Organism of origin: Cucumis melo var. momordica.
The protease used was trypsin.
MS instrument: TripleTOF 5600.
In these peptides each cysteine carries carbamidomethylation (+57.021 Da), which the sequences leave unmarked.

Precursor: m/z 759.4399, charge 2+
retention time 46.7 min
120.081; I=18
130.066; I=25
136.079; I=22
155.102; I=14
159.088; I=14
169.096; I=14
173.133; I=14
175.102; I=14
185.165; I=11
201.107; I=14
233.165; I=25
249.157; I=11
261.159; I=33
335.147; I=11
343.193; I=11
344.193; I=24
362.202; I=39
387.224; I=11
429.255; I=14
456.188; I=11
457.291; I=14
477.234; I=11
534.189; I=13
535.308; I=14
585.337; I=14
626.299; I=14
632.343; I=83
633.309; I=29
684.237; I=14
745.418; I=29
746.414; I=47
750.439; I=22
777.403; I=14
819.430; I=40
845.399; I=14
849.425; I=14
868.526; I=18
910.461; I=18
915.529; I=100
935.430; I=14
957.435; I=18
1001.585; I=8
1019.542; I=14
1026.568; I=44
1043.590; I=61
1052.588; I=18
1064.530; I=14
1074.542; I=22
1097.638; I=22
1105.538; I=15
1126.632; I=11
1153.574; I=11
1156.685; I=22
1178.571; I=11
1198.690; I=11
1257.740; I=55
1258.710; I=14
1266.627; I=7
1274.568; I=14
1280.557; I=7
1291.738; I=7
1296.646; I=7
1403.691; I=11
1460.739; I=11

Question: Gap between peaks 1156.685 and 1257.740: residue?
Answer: A residue mass of 101.048, that of threonine (T), matches the observed gap of 101.055.

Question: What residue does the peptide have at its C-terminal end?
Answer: It is lysine (K).

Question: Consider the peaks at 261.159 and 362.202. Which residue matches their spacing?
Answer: The spacing of 101.043 matches threonine (T), whose residue mass is 101.048.

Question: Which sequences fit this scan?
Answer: FLTLQGLLPGMSLK, 99%

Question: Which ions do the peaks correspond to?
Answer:
y6	632.343
y7	745.418
y9	915.529
y10	1043.590
y11	1156.685
y12	1257.740
b2	261.159
b3	362.202
b12	1258.710
y10-17	1026.568
b3-18	344.193
b5-18	585.337
b8-18	868.526
a2	233.165
precursor-18^2	750.439
immonium F	120.081